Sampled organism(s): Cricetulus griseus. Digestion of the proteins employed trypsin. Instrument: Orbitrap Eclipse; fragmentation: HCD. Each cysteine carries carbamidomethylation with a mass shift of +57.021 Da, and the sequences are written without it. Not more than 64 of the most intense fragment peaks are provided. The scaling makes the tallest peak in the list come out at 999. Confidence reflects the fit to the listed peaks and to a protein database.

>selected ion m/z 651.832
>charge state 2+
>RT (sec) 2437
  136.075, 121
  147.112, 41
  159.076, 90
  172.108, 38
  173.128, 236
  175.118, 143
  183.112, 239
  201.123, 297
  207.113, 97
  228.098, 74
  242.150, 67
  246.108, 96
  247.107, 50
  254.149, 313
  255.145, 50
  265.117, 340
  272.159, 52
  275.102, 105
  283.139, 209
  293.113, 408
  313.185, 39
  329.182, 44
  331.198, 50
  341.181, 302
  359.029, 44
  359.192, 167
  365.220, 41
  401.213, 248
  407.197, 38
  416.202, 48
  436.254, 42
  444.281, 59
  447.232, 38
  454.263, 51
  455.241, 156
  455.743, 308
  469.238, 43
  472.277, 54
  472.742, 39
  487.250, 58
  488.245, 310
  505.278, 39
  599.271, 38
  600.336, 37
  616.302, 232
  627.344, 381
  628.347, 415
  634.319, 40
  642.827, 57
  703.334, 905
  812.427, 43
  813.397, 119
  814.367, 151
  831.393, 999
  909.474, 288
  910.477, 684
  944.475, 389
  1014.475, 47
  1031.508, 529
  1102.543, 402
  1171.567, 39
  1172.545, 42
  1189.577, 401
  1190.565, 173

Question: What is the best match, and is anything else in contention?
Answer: ISASLQSQSPER
Conf.: 0.99
Lower-ranked matches: none found

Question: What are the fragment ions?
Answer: 159.076: int SA, 173.128: a2, 175.118: y1, 183.112: b2-H2O, 201.123: b2, 228.098: int SAS-H2O, 242.150: int LQ, 246.108: int SAS, 254.149: b3-H2O, 272.159: b3, 329.182: int SLQ, 331.198: a4, 341.181: b4-H2O, 359.192: b4, 401.213: y3, 407.197: y7-H2O++, 416.202: y7++, 444.281: a5, 454.263: b5-H2O, 472.277: b5, 472.742: y8++, 488.245: y4, 599.271: y5-NH3, 600.336: b6, 616.302: y5, 642.827: parent-H2O++, 703.334: y6, 814.367: y7-NH3, 831.393: y7, 944.475: y8, 1014.475: y9-NH3, 1031.508: y9, 1102.543: y10, 1171.567: y11-H2O, 1172.545: y11-NH3, 1189.577: y11

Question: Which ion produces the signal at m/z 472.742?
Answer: Identity of m/z 472.742: y8++ - the last 8 residues (LQSQSPER), charge 2+.

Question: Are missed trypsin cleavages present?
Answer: The peptide contains none.

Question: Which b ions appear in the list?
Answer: b2, b3, b4, b5 and b6.

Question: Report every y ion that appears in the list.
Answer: y1, y3, y4, y5, y6, y7, y8, y9, y10 and y11.